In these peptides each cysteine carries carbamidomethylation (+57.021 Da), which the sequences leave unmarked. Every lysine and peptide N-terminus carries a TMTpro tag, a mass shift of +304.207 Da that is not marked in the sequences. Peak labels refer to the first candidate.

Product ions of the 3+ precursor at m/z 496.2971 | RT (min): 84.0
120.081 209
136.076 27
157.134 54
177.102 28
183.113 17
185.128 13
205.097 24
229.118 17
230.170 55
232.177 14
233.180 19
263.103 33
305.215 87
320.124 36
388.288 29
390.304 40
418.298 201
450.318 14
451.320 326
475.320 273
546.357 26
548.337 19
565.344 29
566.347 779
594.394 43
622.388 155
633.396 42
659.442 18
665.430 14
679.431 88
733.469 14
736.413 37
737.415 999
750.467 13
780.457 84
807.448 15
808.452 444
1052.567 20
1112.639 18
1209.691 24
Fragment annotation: 451.32 [y1] | 566.35 [y2] | 679.43 [y3] | 750.47 [y4] | 418.30 [b1] | 475.32 [b2] | 622.39 [b3] | 737.42 [b4] | 808.45 [b5] | 548.34 [y2-H2O] | 1052.57 [y7-NH3] | 390.30 [a1] | 594.39 [a3] | 780.46 [a5] | 157.13 [int(AI-CO)] | 177.10 [int(GF-CO)] | 185.13 [int(AI)] | 205.10 [int(GF)] | 229.12 [int(ID)] | 263.10 [int(FD)] | 320.12 [int(GFD)] | 120.08 [imm(F)] | 305.22 [cleaved tag]
Suggested sequence: LGFDAIDK (0.99)
Modified residues: only the fixed ones; Chemical formula: C56[13C]14H113N11[15N]4O19; Calculated mass: 1485.8688 Da; Bonds covered: 7 of 7; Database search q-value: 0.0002; Order taken from the database: none

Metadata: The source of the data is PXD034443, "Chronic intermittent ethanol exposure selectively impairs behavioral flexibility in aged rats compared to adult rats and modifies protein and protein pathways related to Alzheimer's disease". The sample derives from Rattus norvegicus. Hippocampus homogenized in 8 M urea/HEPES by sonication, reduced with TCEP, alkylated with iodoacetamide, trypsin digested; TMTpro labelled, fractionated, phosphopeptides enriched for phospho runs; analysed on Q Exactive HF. Protease for the digest: trypsin. The mass spectrometer was Q Exactive HF.